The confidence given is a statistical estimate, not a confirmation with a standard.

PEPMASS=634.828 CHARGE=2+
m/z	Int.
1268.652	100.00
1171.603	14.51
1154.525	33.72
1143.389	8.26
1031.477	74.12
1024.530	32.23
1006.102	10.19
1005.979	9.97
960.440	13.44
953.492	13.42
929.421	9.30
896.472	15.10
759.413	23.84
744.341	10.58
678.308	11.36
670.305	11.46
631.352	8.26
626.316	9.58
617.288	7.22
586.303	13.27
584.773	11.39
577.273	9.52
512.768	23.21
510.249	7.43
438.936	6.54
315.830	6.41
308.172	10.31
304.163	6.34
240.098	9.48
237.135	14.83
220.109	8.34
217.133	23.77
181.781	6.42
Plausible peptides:
1) PFAGHQQISQR | 99%
Mods: none
Matched intensity: 50%
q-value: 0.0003
Measured neutral mass: 1267.641 Da
Residues the ladder does not order: Q7-R11
Peak annotations: 217.133 is a2; 510.249 is b5; 512.768 is y9²⁺; 586.303 is y10²⁺; 626.316 is p-NH3²⁺; 631.352 is y5; 759.413 is y6; 896.472 is y7; 953.492 is y8; 1024.530 is y9; 1171.603 is y10; 1268.652 is p

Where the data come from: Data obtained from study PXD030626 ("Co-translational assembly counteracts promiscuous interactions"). Species of origin: Saccharomyces cerevisiae. Conditions of this sample: material: affinity pull-down eluate. Proteins were subjected to digestion with trypsin. Acquisition was done on Orbitrap Fusion Lumos. The software merged each recognised isotope cluster into one peak at charge 1.